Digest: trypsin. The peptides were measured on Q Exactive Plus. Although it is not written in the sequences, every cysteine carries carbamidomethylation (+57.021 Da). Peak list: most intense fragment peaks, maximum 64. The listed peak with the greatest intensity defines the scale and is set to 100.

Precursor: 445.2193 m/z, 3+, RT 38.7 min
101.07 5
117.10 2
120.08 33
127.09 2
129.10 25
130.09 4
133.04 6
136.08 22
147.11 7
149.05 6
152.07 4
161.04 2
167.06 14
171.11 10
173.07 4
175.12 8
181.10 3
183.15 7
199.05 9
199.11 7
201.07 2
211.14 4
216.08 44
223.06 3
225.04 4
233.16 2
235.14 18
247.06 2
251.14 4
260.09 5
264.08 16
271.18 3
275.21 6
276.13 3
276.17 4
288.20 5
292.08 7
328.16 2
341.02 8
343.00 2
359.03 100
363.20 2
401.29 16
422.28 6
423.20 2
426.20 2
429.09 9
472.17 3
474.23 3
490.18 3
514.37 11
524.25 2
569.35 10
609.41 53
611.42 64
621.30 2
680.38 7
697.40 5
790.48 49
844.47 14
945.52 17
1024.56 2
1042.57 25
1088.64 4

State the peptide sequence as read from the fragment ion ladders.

With a charge of 3+, the precursor at m/z 445.2193 amounts to 1332.636 Da as a neutral molecule.

From the C-terminus, the y series, with water plus one proton (19.018) as its origin:
y1 147.11: +128.09 = K
y2 275.21: +128.10 = K
y3 422.28: +147.07 = F
y4 569.35: +147.07 = F
y5 697.40: +128.05 = Q
y6 844.47: +147.07 = F
y7 945.52: +101.05 = T
y8 1042.57: +97.05 = P
Last y ion to whole peptide (MH+): 291.07 = possibly C(+57.02) + M (order not shown)

b ladder as read from the N-terminus, with a proton (1.007) as the base:
b2 292.08: +291.07 = possibly C(+57.02) + M (order not shown)
b4 490.18: +198.10 = possibly P + T (order not shown)

Putting the steps together: <gap 291.07>PTFQFFKK. This is not a full sequence.

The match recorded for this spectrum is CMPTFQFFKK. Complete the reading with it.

C(+57.02)M weighs 291.071, for the gap of 291.07.
Its calculated mass is 1332.636 Da, and the precursor gives 1332.636.

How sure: 99%
Interpreted peaks: Imm-F 120.08, y1-H2O 129.10, y8 1042.57, y7 945.52, a2 264.08, y6 844.47, y4 569.35, y1 147.11, b2 292.08, y5-NH3 680.38, y2 275.21, y3 422.28, a1 133.04, Imm-Q 101.07, y5 697.40, y1-NH3 130.09, int. PTFQ 474.23, b4 490.18, b4-H2O 472.17, y8-H2O 1024.56, int. PTFQF 621.30, int. TFQF 524.25